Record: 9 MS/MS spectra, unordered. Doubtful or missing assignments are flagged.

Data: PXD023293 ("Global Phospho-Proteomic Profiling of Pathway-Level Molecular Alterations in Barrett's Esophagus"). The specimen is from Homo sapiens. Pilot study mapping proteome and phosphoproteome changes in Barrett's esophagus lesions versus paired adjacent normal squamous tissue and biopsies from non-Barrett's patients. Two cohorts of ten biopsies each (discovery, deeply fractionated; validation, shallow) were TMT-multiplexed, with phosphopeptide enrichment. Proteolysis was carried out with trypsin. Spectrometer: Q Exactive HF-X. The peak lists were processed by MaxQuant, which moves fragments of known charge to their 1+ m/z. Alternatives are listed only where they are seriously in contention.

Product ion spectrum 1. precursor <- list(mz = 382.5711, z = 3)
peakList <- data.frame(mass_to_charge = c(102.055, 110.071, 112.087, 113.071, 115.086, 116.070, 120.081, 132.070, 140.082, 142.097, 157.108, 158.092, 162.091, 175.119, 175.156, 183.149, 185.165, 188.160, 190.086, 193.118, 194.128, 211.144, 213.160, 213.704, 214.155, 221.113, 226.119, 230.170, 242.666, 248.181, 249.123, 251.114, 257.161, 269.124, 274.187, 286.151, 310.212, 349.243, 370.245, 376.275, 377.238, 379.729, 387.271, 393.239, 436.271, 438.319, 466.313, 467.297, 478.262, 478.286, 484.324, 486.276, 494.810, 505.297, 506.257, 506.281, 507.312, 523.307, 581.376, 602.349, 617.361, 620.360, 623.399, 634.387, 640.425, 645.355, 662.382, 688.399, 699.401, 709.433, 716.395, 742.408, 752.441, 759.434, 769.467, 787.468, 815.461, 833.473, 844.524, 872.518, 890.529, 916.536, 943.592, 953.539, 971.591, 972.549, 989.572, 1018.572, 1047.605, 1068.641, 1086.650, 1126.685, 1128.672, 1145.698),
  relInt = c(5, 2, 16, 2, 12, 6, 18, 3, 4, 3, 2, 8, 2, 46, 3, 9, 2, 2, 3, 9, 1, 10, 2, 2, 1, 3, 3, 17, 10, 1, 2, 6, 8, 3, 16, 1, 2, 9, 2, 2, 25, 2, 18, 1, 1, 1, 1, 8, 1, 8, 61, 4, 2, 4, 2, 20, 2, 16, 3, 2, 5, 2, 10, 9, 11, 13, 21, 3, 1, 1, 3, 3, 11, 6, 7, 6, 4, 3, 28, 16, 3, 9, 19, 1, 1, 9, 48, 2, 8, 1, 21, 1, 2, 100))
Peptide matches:
* [TMT6plex]-FERPLVR, probability 99%
Elemental formula: C50[13C]4H89N14[15N]O12 | Bond coverage: 6 of 6 | Peptide ends: one end was not made by the enzyme
Peaks accounted for:
- E immonium, 102.055
- R-NH3 immonium, 112.087
- F immonium, 120.081
- y1-H2O, 157.108
- y1-NH3, 158.092
- y1, 175.119
- internal PL-CO, 183.149
- internal LV-CO, 185.165
- internal PL, 211.144
- internal LV, 213.160
- whole tag, 230.170
- y4 2+, 242.666
- y2-NH3, 257.161
- y2, 274.187
- internal ER, 286.151
- internal PLV, 310.212
- a1, 349.243
- y3-NH3, 370.245
- b1, 377.238
- y3, 387.271
- y4-H2O, 466.313
- y4-NH3, 467.297
- a2, 478.286
- y4, 484.324
- b2, 506.281
- y5-NH3, 623.399
- a3, 634.387
- y5, 640.425
- b3-NH3, 645.355
- b3, 662.382
- b4-NH3, 742.408
- y6-NH3, 752.441
- b4, 759.434
- y6, 769.467
- a5, 844.524
- b5, 872.518
- a6, 943.592
- b6, 971.591
- parent, 1145.698

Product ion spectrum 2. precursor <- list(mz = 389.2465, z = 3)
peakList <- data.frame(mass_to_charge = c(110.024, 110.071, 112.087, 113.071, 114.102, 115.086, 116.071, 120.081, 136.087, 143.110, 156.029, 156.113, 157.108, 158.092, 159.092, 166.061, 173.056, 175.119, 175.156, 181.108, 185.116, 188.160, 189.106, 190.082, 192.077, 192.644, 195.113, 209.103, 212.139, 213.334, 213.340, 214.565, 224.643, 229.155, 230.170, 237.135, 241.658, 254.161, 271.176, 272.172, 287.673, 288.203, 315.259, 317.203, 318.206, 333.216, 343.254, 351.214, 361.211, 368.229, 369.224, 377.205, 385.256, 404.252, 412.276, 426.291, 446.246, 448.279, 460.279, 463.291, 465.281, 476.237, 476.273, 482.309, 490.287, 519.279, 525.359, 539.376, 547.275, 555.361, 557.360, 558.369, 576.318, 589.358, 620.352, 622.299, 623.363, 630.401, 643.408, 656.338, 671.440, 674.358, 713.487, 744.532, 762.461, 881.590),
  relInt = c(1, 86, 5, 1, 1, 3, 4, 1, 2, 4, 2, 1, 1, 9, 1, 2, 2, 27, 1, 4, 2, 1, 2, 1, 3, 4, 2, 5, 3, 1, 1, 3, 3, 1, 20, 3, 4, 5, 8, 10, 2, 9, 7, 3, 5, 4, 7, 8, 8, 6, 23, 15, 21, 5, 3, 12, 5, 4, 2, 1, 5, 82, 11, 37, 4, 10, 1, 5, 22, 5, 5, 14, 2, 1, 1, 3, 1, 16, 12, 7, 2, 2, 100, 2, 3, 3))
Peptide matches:
* [TMT6plex]-SAVVPLPPR selected as M+1, probability 50%
Peaks accounted for:
- R-NH3 immonium, 112.087
- y1-H2O, 157.108
- y1-NH3, 158.092
- y1, 175.119
- y3 2+, 185.116
- whole tag, 230.170
- y4 2+, 241.658
- y2-H2O, 254.161
- y2, 272.172
- b1, 317.203
- y3-H2O, 351.214
- y3, 369.224
- y4-NH3, 465.281
- y4, 482.309

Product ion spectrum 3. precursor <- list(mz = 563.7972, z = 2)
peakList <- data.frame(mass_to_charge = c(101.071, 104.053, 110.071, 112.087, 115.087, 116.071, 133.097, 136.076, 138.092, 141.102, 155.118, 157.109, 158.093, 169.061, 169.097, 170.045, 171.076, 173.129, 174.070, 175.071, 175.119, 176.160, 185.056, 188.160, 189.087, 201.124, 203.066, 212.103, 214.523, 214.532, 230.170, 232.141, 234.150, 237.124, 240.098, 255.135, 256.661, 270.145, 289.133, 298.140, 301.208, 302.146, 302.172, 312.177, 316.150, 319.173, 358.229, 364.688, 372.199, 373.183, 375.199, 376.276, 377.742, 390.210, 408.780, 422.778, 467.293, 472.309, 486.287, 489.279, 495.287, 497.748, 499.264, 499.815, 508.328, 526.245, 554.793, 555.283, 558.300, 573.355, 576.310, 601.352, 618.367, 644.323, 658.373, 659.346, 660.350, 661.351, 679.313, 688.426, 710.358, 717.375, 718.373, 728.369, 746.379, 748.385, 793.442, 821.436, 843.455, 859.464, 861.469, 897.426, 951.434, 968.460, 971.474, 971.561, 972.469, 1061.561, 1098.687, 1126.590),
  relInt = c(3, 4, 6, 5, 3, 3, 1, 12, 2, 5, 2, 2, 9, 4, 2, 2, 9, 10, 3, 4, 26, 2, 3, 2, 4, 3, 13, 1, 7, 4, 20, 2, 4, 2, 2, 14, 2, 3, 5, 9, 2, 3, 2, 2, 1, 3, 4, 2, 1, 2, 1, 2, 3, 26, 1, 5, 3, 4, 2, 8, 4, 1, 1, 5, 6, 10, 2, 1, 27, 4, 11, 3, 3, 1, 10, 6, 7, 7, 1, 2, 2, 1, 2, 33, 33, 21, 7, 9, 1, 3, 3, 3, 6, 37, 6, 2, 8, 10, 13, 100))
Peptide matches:
* K[TMT6plex]NEGYMR, probability 45%
Peaks accounted for:
- M immonium, 104.053
- R-NH3 immonium, 112.087
- Y immonium, 136.076
- y1-H2O, 157.109
- y1-NH3, 158.093
- y1, 175.119
- whole tag, 230.170
- y2-NH3, 289.133
- b2, 472.309
- y4, 526.245
- parent-H2O 2+, 554.793
- parent-NH3 2+, 555.283
- a3, 573.355
- b3, 601.352
- b4, 658.373
- a5, 793.442
- b5, 821.436
- parent, 1126.590

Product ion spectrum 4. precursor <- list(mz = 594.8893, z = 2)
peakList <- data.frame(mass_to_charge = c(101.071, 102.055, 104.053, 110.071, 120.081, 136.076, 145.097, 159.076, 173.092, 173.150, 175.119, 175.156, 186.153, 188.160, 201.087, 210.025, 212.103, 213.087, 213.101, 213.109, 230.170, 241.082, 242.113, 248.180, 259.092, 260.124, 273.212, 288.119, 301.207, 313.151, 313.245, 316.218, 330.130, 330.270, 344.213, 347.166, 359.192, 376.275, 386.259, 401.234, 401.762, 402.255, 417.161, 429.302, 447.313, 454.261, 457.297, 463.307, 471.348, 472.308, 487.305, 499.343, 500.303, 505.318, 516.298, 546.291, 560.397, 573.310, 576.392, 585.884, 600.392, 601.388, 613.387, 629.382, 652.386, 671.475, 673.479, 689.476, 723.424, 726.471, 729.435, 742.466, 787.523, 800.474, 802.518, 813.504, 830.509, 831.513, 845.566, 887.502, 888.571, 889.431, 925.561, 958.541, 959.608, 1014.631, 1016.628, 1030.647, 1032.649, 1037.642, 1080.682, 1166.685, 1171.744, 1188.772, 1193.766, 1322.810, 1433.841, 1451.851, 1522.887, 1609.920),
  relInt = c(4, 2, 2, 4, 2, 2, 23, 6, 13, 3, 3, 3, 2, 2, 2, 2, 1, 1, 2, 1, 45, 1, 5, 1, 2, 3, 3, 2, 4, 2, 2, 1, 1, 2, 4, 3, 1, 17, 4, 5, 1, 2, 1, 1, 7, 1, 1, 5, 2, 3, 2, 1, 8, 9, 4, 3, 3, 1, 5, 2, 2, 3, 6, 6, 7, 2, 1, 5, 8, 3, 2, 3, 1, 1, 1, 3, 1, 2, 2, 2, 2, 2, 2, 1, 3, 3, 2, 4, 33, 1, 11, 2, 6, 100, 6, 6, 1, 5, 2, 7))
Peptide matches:
* [TMT6plex]-NGVILSK[TMT6plex], probability 70%
Peaks accounted for:
- whole tag, 230.170
- a1, 316.218
- b1, 344.213
- y1, 376.275
- y5-NH3 2+, 386.259
- b2, 401.234
- y2, 463.307
- a3, 472.308
- b3, 500.303
- y3, 576.392
- parent-H2O 2+, 585.884
- b4, 613.387
- y4, 689.476
- b5, 726.471
- b6, 813.504
- y6, 845.566
- parent, 1188.772

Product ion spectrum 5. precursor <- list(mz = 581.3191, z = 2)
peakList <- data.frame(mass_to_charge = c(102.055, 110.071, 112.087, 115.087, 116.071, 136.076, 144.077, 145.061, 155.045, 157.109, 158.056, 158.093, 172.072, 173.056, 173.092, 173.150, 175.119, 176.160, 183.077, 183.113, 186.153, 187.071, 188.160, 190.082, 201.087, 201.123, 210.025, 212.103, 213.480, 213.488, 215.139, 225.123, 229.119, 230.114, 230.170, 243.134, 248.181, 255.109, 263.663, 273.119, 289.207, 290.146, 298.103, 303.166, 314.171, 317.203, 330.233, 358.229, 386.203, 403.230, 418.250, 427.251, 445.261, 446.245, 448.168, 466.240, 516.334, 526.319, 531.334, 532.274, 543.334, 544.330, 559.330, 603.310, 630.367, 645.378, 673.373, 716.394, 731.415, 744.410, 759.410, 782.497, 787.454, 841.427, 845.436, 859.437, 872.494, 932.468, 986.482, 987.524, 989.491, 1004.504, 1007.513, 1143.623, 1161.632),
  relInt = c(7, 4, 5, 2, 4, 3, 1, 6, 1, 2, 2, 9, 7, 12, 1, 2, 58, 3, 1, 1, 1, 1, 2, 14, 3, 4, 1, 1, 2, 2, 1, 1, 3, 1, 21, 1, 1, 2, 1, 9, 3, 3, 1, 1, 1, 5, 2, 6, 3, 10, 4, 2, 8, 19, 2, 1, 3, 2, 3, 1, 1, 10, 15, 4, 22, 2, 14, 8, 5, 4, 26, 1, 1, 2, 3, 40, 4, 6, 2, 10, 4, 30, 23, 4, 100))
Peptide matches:
* [TMT6plex]-SEIAELN[Deamidated]R, probability 99%
Elemental formula: C46[13C]4H85N12[15N]O18 | Bond coverage: 7 of 7 | Protein: Keratin, type II cytoskeletal 4 (KRT4, P19013)
Peaks accounted for:
- E immonium, 102.055
- R-NH3 immonium, 112.087
- y1-H2O, 157.109
- y1-NH3, 158.093
- y1, 175.119
- whole tag, 230.170
- y2-NH3, 273.119
- a1, 289.207
- y2, 290.146
- internal EIA, 314.171
- b1, 317.203
- y3-NH3, 386.203
- y3, 403.230
- a2, 418.250
- b2, 446.245
- a3, 531.334
- y4, 532.274
- b3, 559.330
- y5, 603.310
- b4, 630.367
- y6, 716.394
- a5, 731.415
- b5, 759.410
- y7, 845.436
- b6, 872.494
- b7, 987.524
- parent, 1161.632

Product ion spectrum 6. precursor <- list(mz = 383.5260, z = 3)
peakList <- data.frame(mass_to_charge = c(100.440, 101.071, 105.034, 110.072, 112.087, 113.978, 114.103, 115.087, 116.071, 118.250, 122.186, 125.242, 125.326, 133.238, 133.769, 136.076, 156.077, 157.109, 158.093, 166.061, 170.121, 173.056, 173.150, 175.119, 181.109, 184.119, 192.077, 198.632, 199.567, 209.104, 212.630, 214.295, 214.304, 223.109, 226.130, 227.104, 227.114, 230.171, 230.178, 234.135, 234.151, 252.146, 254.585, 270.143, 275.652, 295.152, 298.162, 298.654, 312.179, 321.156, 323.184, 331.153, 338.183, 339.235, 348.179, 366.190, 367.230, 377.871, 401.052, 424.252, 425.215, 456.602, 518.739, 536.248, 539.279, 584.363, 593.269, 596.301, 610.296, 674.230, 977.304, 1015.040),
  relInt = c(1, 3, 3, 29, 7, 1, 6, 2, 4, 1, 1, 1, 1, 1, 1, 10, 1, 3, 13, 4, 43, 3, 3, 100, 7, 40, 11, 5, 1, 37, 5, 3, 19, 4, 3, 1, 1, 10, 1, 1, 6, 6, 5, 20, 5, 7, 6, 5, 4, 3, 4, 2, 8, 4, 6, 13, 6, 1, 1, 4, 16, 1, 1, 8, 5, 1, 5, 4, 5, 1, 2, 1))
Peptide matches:
* [TMT6plex]-HGDGQSYR, probability 99%
Elemental formula: C45[13C]4H74N15[15N]O16 | Bond coverage: 7 of 7 | Peptide ends: one end was not made by the enzyme
Peaks accounted for:
- Q immonium, 101.071
- H immonium, 110.072
- R-NH3 immonium, 112.087
- Y immonium, 136.076
- y1-H2O, 157.109
- y1-NH3, 158.093
- internal GD, 173.056
- y1, 175.119
- b1 2+, 184.119
- b2 2+, 212.630
- whole tag, 230.171
- b3 2+, 270.143
- b4 2+, 298.654
- y2-NH3, 321.156
- y2, 338.183
- a1, 339.235
- b1, 367.230
- b2, 424.252
- y3, 425.215
- y4-NH3, 536.248
- b3, 539.279
- y5-NH3, 593.269
- b4, 596.301
- y5, 610.296

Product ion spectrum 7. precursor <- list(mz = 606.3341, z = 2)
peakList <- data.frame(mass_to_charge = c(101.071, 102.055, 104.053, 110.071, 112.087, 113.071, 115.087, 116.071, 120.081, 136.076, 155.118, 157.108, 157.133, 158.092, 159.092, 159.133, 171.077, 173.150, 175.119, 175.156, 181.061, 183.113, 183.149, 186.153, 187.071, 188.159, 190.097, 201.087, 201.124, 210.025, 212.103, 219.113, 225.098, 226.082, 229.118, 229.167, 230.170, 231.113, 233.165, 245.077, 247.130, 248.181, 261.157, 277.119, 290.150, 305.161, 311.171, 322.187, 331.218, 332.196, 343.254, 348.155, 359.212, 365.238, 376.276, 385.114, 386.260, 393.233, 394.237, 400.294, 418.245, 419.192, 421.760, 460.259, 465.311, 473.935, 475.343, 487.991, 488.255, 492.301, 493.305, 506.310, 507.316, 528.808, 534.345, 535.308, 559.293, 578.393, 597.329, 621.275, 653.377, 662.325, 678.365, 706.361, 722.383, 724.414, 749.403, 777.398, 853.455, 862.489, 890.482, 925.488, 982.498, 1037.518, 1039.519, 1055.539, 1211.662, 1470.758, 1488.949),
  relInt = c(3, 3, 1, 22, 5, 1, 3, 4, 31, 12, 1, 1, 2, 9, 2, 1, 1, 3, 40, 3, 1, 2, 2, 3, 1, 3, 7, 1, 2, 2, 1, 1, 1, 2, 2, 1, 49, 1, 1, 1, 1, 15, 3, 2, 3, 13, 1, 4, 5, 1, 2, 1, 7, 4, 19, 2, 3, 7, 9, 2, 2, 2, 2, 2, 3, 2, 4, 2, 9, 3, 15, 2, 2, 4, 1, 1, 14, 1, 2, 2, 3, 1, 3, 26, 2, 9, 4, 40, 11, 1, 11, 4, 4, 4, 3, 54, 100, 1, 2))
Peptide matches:
* [TMT6plex]-EEAFAIFR, probability 99%
Elemental formula: C54[13C]4H87N12[15N]O15 | Bond coverage: 7 of 7 | Protein: Clathrin heavy chain 1 (CLTC, Q00610) | Peptide ends: one end was not made by the enzyme
Peaks accounted for:
- E immonium, 102.055
- R-NH3 immonium, 112.087
- F immonium, 120.081
- y1-H2O, 157.108
- y1-NH3, 158.092
- y1, 175.119
- whole tag, 230.170
- internal AFA, 290.150
- y2-NH3, 305.161
- y2, 322.187
- a1, 331.218
- internal FAI, 332.196
- internal EAF, 348.155
- b1, 359.212
- y3-NH3, 418.245
- internal EAFA, 419.192
- a2, 460.259
- b2, 488.255
- y4, 506.310
- b3, 559.293
- parent-H2O 2+, 597.329
- y5, 653.377
- a4, 678.365
- b4, 706.361
- y6, 724.414
- a5, 749.403
- b5, 777.398
- y7, 853.455
- a6, 862.489
- b6, 890.482
- parent, 1211.662

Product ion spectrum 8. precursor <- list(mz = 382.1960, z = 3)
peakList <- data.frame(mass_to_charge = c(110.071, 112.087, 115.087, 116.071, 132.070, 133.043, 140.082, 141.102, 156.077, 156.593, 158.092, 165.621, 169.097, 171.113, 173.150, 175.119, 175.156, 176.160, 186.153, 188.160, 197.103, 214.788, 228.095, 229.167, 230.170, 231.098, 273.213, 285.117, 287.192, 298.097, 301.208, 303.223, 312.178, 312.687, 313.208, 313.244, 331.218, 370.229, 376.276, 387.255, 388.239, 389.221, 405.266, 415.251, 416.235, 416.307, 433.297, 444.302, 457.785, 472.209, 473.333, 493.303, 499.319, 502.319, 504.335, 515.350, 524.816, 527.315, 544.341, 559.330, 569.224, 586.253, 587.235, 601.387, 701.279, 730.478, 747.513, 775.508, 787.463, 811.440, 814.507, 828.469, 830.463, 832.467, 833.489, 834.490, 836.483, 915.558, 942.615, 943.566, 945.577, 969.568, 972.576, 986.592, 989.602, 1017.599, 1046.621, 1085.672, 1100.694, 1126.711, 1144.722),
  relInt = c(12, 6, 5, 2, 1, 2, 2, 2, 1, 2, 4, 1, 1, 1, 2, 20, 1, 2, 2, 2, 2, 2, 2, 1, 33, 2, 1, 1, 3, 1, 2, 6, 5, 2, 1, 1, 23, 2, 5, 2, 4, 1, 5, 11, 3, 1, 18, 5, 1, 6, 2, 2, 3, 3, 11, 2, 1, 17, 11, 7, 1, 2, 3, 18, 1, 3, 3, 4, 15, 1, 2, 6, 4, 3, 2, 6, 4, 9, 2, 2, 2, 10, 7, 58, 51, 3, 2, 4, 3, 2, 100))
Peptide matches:
* [TMT6plex]-TLN[Deamidated]NC[Carbamidomethyl]HR, probability 95%
Elemental formula: C43[13C]4H78N15[15N]O15S | Bond coverage: 6 of 6 | Protein: Eosinophil cationic protein (RNASE3, P12724)
Peaks accounted for:
- H immonium, 110.071
- R-NH3 immonium, 112.087
- C(cam) immonium, 133.043
- y2 2+, 156.593
- y1-NH3, 158.092
- y1, 175.119
- y3-NH3 2+, 228.095
- whole tag, 230.170
- y4-NH3 2+, 285.117
- a1, 303.223
- y2, 312.178
- b1, 331.218
- a2, 416.307
- b2, 444.302
- y3, 472.209
- b3, 559.330
- y4-NH3, 569.224
- y4, 586.253
- y5, 701.279

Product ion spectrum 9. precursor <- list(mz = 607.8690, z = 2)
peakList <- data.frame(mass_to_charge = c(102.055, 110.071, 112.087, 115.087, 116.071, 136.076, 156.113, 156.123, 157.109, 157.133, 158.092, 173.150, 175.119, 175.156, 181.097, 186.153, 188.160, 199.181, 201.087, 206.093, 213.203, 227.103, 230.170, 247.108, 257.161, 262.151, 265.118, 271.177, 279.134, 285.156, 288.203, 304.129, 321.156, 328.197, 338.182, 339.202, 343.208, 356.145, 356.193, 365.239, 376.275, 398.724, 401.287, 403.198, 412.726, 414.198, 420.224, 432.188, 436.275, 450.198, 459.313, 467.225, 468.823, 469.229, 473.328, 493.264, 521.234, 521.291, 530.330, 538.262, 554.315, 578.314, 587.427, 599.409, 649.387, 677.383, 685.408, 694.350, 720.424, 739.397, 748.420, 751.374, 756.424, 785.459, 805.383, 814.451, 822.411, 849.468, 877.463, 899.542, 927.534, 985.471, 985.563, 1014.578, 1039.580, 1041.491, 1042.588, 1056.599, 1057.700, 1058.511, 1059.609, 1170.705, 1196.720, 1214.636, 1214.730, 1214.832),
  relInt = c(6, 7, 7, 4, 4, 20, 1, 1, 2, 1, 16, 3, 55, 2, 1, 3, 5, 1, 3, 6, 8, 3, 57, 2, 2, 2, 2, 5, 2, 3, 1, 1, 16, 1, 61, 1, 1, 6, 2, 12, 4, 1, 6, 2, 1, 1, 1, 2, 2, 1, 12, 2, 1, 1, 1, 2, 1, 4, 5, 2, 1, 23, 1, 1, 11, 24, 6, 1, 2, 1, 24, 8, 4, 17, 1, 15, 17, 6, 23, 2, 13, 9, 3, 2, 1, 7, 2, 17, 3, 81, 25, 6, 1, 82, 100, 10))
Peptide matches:
* K[TMT6plex]TPEELLR, probability 45%
* [TMT6plex]-KTPEELLR, probability 10%
Localization is not certain.
Peaks accounted for, assuming the first:
- E immonium, 102.055
- R-NH3 immonium, 112.087
- y1-H2O, 157.109
- y1-NH3, 158.092
- y1, 175.119
- whole tag, 230.170
- y2-NH3, 271.177
- y2, 288.203
- b4 2+, 343.208
- b5-H2O 2+, 398.724
- y3, 401.287
- b2, 459.313
- y4, 530.330
- b4, 685.408
- y6-NH3, 739.397
- y6, 756.424
- b5, 814.451
- a6, 899.542
- b6, 927.534
- parent, 1214.730